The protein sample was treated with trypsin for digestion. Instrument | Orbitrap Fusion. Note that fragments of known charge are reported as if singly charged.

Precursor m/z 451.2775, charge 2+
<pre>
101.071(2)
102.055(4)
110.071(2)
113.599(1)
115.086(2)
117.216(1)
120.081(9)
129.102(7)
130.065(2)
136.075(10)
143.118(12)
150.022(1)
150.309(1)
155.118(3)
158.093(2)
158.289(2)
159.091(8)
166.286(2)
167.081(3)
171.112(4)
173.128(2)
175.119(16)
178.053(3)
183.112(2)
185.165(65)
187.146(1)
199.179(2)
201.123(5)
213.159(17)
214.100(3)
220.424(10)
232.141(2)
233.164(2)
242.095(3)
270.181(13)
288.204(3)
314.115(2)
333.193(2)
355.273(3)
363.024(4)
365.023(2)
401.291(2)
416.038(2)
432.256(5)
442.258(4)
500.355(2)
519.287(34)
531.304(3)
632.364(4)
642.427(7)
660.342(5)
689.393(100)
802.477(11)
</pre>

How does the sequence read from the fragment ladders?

Converting the precursor at m/z 451.2775 (2+) to neutral mass gives 900.540 Da.

y ions read from the C-terminal end; the starting point is water plus a proton (19.018):
y1 175.119: +156.101 = R
y2 288.204: +113.085 = L/I
y4 432.256: +144.052 = a gap that fits G + S (order open)
y5 519.287: +87.031 = S
y7 689.393: +170.106 = a gap that fits A + V, or G + L/I (order open)
y8 802.477: +113.084 = L/I
Difference between MH+ and the last y ion: 99.07 = V

Here is the b series, read from the N-terminus and starting from a proton (1.007):
b2 213.159: +212.152 = a gap that fits L/I + V (order open)
b3 270.181: +57.022 = G

Between the cleavages of b 270.181 and y 519.287, by the precursor mass: 113.09 = L/I

Combined: VLGLS<144.052>LR. These steps give only the mass of each gap. I and L are not distinguished.

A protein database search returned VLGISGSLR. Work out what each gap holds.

- GS: calculated 144.053, observed 144.052
Whole peptide: calculated 900.539 Da, measured 900.540.

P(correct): 0.99
Annotated peaks: {"internal LG-28": 143.12, "y1-17": 158.09, "internal LG": 171.11, "internal IS-28": 173.13, "y1": 175.12, "internal IS-18": 183.11, "a2": 185.17, "internal IS": 201.12, "b2": 213.16, "b3": 270.18, "y2": 288.20, "y4": 432.26, "y5": 519.29, "y7": 689.39, "y8": 802.48}